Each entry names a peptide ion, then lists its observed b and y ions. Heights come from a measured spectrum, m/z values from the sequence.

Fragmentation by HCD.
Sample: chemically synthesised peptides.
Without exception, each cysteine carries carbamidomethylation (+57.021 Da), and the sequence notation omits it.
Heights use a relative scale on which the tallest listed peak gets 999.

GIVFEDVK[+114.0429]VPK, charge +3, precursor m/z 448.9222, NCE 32
```
'147.113','130' "y1"
'171.113','450' "b2"
'244.166','999' "y2"
'270.181','120' "b3"
'293.190','10' "y4++"
'342.724','20' "y5++"
'343.234','320' "y3"
'417.250','10' "b4"
'464.759','10' "y7++"
'538.293','110' "y8++"
'585.372','360' "y4"
'661.319','10' "b6"
'684.440','190' "y5"
'799.467','470' "y6"
'928.510','480' "y7"
'1075.578','110' "y8"
```

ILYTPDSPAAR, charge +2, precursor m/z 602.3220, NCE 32
```
'175.119','50' "y1"
'227.175','629' "b2"
'357.182','400' "y7++"
'390.239','100' "b3"
'407.706','90' "y8++"
'414.246','80' "y4"
'491.286','50' "b4"
'501.278','599' "y5"
'616.305','100' "y6"
'713.358','999' "y7"
'814.405','300' "y8"
'977.469','539' "y9"
'1090.553','50' "y10"
```

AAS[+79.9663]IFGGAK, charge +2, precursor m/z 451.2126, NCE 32
```
'143.081','220' "b2"
'147.113','110' "y1"
'218.150','50' "y2"
'240.134','40' "y5++"
'275.171','110' "y3"
'310.080','70' "b3"
'332.193','400' "y4"
'479.261','999' "y5"
'592.345','200' "y6"
'759.344','120' "y7"
```

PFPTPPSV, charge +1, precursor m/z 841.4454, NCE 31
```
'205.118','20' "y2"
'245.128','120' "b2"
'302.171','70' "y3"
'342.181','30' "b3"
'399.224','999' "y4"
'443.229','40' "b4"
'500.271','30' "y5"
'540.282','20' "b5"
'597.324','90' "y6"
'744.393','40' "y7"
```

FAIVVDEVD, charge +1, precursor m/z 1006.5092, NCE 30
```
'219.113','400' "b2"
'233.113','50' "y2"
'332.197','999' "b3"
'431.265','549' "b4"
'530.334','90' "b5"
'645.361','80' "b6"
'675.320','210' "y6"
'774.403','60' "b7"
```

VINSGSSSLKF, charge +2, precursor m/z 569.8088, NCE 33
```
'166.086','80' "y1"
'213.160','430' "b2"
'294.181','210' "y2"
'327.203','80' "b3"
'407.265','40' "y3"
'494.297','60' "y4"
'520.275','10' "y10++"
'581.329','50' "y5"
'668.361','70' "y6"
'725.383','180' "y7"
'812.415','260' "y8"
'926.458','999' "y9"
'1039.542','100' "y10"
```

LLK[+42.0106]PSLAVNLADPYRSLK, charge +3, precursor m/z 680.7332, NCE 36
```
'147.113','60' "y1"
'227.175','110' "b2"
'382.227','90' "y6++"
'397.281','220' "b3"
'666.393','20' "y5"
'730.417','10' "y13++"
'763.446','999' "y6"
'765.487','60' "b7"
'773.933','70' "y14++"
'822.459','260' "y15++"
'878.473','160' "y7"
'907.512','20' "y16++"
'949.510','270' "y8"
'1062.594','80' "y9"
'1176.637','300' "y10"
'1275.706','140' "y11"
'1346.743','100' "y12"
```

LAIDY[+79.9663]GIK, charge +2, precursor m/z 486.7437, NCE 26
```
'147.113','120' "y1"
'185.128','470' "b2"
'260.197','140' "y2"
'298.213','20' "b3"
'317.218','30' "y3"
'394.683','250' "y6++"
'413.239','20' "b4"
'430.202','30' "y7++"
'560.248','130' "y4"
'675.275','430' "y5"
'713.291','30' "b6"
'788.359','999' "y6"
'859.396','460' "y7"
```

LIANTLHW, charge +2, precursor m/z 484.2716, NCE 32
```
'205.097','80' "y1"
'227.175','270' "b2"
'342.156','949' "y2"
'455.240','70' "y3"
'556.288','90' "y4"
'670.331','150' "y5"
'741.368','999' "y6"
'854.452','130' "y7"
```

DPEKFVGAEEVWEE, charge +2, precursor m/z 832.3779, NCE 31
```
'148.060','314' "y1"
'213.087','166' "b2"
'277.103','426' "y2"
'342.130','240' "b3"
'422.714','19' "b8++"
'463.182','629' "y3"
'470.225','296' "b4"
'487.235','166' "b9++"
'551.756','574' "b10++"
'562.251','37' "y4"
'617.293','666' "b5"
'694.330','148' "b12++"
'716.361','666' "b6"
'758.851','92' "b13++"
'773.383','148' "b7"
'844.420','278' "b8"
'973.463','278' "b9"
'1102.505','721' "b10"
'1201.573','999' "b11"
'1387.653','166' "b12"
```

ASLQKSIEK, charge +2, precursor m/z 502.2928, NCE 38
```
'147.113','999' "y1"
'159.076','140' "b2"
'276.155','180' "y2"
'389.239','110' "y3"
'466.774','140' "y8++"
'476.271','330' "y4"
'604.366','260' "y5"
'615.346','90' "b6"
'732.425','250' "y6"
'845.509','100' "y7"
```

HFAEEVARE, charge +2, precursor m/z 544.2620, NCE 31
```
'148.060','80' "y1"
'285.135','629' "b2"
'304.162','20' "y2"
'356.172','40' "b3"
'375.199','30' "y3"
'470.735','50' "b8++"
'474.267','70' "y4"
'475.733','20' "y8++"
'485.214','30' "b4"
'603.310','100' "y5"
'614.257','20' "b5"
'713.325','20' "b6"
'732.352','150' "y6"
'784.362','20' "b7"
'803.389','999' "y7"
'950.458','579' "y8"
```

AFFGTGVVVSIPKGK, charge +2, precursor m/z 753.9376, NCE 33
```
'147.113','20' "y1"
'204.134','120' "y2"
'219.113','270' "b2"
'332.229','50' "y3"
'366.181','40' "b3"
'423.203','30' "b4"
'429.282','999' "y4"
'524.250','10' "b5"
'542.366','70' "y5"
'542.840','10' "y11++"
'571.351','20' "y12++"
'581.272','20' "b6"
'629.398','160' "y6"
'644.885','30' "y13++"
'680.340','30' "b7"
'728.466','150' "y7"
'779.409','20' "b8"
'827.535','210' "y8"
'926.603','40' "y9"
'983.625','120' "y10"
'1084.672','50' "y11"
'1141.694','120' "y12"
'1288.762','60' "y13"
```